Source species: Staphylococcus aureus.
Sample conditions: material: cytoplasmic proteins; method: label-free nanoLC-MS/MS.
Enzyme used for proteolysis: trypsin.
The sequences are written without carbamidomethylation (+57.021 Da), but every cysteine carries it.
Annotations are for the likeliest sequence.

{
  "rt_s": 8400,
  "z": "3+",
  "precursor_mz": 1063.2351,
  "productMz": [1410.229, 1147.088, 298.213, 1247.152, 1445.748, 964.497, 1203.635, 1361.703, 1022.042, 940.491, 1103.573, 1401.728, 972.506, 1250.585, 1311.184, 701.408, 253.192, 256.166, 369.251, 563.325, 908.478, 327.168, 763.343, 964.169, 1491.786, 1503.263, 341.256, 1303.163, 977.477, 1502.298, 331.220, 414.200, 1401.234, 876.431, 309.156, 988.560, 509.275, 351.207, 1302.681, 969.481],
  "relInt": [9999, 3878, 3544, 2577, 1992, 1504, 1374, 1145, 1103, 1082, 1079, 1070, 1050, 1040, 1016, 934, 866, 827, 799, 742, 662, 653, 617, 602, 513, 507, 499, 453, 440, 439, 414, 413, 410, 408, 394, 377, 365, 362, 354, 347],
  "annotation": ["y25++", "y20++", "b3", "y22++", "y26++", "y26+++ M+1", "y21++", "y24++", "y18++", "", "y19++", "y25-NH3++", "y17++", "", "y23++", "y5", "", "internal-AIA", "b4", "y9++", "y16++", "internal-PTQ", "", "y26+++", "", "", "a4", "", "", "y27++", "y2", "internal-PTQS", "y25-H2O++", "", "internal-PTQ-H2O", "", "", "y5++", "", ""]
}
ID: LAIAPTQSISYVQNATSSVMPIVDQIERR
Confidence: 0.99
Calculated monoisotopic mass: 3186.6707 Da
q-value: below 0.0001
Measured neutral mass: 3186.683 Da
Order not fixed by the main ion series: L1-A2, N14-M20, P21-D24, Q25-E27
Likely also present: NLGIHVASPVFDGANDDDVWSTIEEAGMAR/3 at m/z 1062.83, with y7 763.343, y8 876.431, y9 977.477, b10 988.560, y11 1250.585